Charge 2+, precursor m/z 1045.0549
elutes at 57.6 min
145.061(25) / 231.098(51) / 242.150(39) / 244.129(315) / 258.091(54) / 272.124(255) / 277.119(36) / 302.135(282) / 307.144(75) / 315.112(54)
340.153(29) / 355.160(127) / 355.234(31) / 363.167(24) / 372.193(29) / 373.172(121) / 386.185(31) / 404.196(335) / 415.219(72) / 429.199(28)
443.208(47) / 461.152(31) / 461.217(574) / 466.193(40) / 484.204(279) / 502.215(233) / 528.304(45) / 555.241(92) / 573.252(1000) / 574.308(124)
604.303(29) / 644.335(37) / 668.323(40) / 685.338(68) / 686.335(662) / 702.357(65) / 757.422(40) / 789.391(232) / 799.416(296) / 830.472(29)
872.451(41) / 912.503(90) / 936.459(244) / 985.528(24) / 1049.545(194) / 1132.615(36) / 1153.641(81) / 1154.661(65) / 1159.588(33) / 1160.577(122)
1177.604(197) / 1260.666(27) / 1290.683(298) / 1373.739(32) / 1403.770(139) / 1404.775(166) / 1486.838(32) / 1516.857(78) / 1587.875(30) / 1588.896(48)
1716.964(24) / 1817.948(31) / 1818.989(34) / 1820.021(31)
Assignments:
307.144  y2+
404.196  y3+
461.217  y4+
702.357  y6+
789.391  y7+
936.459  y8+
1049.545  y9+
1177.604  y10+
1290.683  y11+
1403.770  y12+
1516.857  y13+
272.124  b2+
373.172  b3+
502.215  b4+
573.252  b5+
686.335  b6+
799.416  b7+
912.503  b8+
1153.641  b10+
386.185  y3-H2O+
443.208  y4-H2O+
685.338  y6-NH3+
1159.588  y10-H2O+
1160.577  y10-NH3+
355.160  b3-H2O+
484.204  b4-H2O+
555.241  b5-H2O+
668.323  b6-H2O+
145.061  a1+
244.129  a2+
231.098  int TE
242.150  int LQ
258.091  int PC[Carbamidomethyl]
302.135  int TEA
315.112  int GPC[Carbamidomethyl]
355.234  int ILQ
363.167  int FSQ
415.219  int TEAL
1404.775  y12+ M+1
Candidate: [Carbamidomethyl]-DVTEALILQLFSQIGPC[Carbamidomethyl]K
How sure: 75%
Alternatives: none
Neutral mass: 2088.095 Da

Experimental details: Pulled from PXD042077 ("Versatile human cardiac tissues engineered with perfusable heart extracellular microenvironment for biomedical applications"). The biological source of the sample is Sus scrofa domesticus. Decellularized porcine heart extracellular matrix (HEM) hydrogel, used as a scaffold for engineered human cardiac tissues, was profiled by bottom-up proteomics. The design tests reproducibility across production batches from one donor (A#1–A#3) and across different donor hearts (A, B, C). Conditions of this sample: material: decellularized heart extracellular matrix hydrogel. Peptides were generated by digestion with trypsin. MS instrument: Q Exactive HF | fragmentation: HCD.